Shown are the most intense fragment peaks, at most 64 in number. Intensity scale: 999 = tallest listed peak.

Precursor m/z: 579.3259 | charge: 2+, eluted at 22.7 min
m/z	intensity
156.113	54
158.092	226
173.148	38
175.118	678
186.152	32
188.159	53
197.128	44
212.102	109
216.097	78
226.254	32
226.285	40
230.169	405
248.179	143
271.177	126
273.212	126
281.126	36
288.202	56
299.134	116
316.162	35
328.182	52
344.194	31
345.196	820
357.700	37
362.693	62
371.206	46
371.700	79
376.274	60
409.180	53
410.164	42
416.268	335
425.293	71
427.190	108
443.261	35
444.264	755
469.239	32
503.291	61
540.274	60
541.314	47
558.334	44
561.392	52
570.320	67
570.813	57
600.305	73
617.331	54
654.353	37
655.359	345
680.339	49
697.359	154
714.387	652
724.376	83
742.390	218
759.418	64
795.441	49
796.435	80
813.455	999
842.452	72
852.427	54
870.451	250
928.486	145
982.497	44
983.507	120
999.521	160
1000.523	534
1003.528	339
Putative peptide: (tmt)-DVPNSQLR (confidence 99%)
Modifications: a TMT 6/10/11-plex tag on the N-terminus
Molecular formula: C46[13C]4H85N14[15N]O16
Precursor error: -2.7 ppm
Explained intensity: 69%
Cleavages seen: 7 of 7
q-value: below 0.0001
From protein: YTH domain-containing family protein 2 (YTHDF2, Q9Y5A9)
Species: Homo sapiens
Stretches of unproven order: none
What each peak is: 813.455 [y_7], 345.196 [b_1], 444.264 [b_2], 175.118 [y_1], 714.387 [y_6], 230.169 [cleaved tag], 655.359 [b_4], 870.451 [b_6], 158.092 [y_1-NH3], 742.390 [b_5], 697.359 [y_6-NH3], 271.177 [y_2-NH3], 299.134 [internal PNS], 212.102 [internal PN], 427.190 [internal PNSQ], 724.376 [b_5-H2O], 796.435 [y_7-NH3], 216.097 [internal SQ], 600.305 [y_5-NH3], 842.452 [a_6], 570.320 [p-H2O^2], 503.291 [y_4], 540.274 [internal PNSQL], 570.813 [p-NH3^2], 288.202 [y_2], 617.331 [y_5], 795.441 [y_7-H2O], 541.314 [b_3], 197.128 [internal VP], 357.700 [y_6^2], 281.126 [internal PNS-H2O]

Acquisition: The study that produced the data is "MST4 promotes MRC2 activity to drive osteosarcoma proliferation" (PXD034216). Species: Homo sapiens. Sample details: strain: SaOS-2; material: osteosarcoma cells; tmt mix: MST4 overexpression and empty vector control, three replicates each. The enzyme used for digestion was trypsin. For these measurements the instrument was Orbitrap Fusion and fragmentation was done by HCD.